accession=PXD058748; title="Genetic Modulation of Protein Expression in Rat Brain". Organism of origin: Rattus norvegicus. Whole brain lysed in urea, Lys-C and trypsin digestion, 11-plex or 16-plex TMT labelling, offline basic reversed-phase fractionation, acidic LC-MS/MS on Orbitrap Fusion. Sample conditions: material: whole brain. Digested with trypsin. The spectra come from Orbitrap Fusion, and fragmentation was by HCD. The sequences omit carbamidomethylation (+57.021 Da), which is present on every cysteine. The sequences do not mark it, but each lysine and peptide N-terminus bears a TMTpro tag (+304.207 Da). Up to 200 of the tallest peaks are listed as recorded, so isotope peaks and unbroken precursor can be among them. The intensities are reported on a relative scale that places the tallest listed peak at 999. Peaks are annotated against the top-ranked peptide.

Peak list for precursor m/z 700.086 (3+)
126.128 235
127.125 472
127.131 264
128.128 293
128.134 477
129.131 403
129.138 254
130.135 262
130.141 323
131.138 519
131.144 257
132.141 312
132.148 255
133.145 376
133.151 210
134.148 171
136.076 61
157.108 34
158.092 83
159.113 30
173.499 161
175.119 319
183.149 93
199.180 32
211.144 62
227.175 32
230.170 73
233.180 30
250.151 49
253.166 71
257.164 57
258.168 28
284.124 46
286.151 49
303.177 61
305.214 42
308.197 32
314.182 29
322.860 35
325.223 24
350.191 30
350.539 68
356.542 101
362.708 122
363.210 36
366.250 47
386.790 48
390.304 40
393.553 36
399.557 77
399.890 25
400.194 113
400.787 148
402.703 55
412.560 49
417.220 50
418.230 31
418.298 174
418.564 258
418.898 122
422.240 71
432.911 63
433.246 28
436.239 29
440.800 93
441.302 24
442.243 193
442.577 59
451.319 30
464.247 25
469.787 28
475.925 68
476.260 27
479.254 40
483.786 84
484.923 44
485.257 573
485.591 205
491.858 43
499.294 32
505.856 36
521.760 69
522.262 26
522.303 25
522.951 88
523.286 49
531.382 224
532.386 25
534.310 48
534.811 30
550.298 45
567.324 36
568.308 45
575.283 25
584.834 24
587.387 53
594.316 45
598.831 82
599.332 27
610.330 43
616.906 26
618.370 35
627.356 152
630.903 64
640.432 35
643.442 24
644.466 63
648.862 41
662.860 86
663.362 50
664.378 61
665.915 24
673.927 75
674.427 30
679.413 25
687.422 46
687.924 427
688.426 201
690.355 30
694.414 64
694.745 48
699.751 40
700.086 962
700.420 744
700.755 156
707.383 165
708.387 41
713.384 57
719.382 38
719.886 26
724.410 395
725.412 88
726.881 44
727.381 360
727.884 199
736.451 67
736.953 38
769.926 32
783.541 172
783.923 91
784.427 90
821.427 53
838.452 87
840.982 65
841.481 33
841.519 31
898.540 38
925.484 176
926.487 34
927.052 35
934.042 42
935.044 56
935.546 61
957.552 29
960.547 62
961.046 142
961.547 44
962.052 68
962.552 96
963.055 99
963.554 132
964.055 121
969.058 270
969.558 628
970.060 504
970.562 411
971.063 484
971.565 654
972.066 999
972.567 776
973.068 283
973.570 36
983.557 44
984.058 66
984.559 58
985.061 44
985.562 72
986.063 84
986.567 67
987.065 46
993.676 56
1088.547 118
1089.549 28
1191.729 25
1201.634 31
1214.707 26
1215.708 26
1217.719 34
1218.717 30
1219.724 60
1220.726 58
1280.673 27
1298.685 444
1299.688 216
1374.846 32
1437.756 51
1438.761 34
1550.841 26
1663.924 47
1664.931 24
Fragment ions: prec 3+ (700.09); prec 3+ isotope (700.42); tag reporter (131.14); tag reporter (128.13); tag reporter (127.13); y12 (1298.69); b9 2+ (687.92); tag reporter (129.13); y7 (724.41); tag reporter (133.15); tag reporter (130.14); y1 (175.12); tag reporter (132.14); tag reporter (128.13); tag reporter (127.13); tag reporter (130.14); tag reporter (131.14); tag reporter (132.15); tag reporter (129.14); tag reporter (126.13); b2 (531.38); y12 isotope (1299.69); tag reporter (133.15); b9 2+ isotope (688.43); y9 (925.48); b1 (418.30); b4-NH3 (783.54); tag reporter (134.15); y7-NH3 (707.38); prec 3+ 2nd isotope (700.76); y6 (627.36); b4 2+ (400.79); y7 2+ (362.71); y10 (1088.55); y4-NH3 (400.19); b5-NH3 2+ (440.80); y7 isotope (725.41); y8 (838.45); y1-NH3 (158.09); internal-NPPL (422.24); b10 2+ (736.45); y15 2+ (840.98); prec-NH3 3+ (694.41); b8 2+ (630.90); b3 (644.47); y3 (303.18); imm Y (136.08); b6-NH3 (993.68); b7 2+ (587.39); y8-NH3 (821.43); y13-NH3 (1437.76); y4 (417.22); y3-NH3 (286.15); prec-NH3 3+ isotope (694.75); y15-NH3 (1663.92); internal-PPLNGA (550.30); y6-NH3 (610.33); intact tag (305.21); y7-NH3 isotope (708.39); a1 (390.30); b13 2+ (898.54); y13-NH3 2+ (719.38); b10 2+ isotope (736.95); b6 2+ (505.86); y7 2+ isotope (363.21); b14 2+ (927.05); y1-H2O (157.11); y13-NH3 isotope (1438.76); y9 isotope (926.49); y15 2+ isotope (841.48); b9 (1374.85); internal-PPL (308.20); y11 (1201.63); b12 2+ (841.52); y6 2+ (314.18); y10 isotope (1089.55); y12-H2O (1280.67); y14-NH3 (1550.84); y13-NH3 2+ isotope (719.89); internal-PLYSN (575.28); b2 isotope (532.39); b9-NH3 2+ (679.41); y15-NH3 isotope (1664.93); b5-NH3 2+ isotope (441.30)
ID: ILIRPLYSNPPLNGAR
Match probability: 99%
Modified residues: only the fixed ones
Molecular formula: C90[13C]7H161N25[15N]2O24
Share of listed intensity explained: 51%
Cleavages seen: 14 of 15
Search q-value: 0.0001
From protein: Aspartate aminotransferase, mitochondrial (Got2, P00507)
Protein positions: 310-325
Taxon: Rattus norvegicus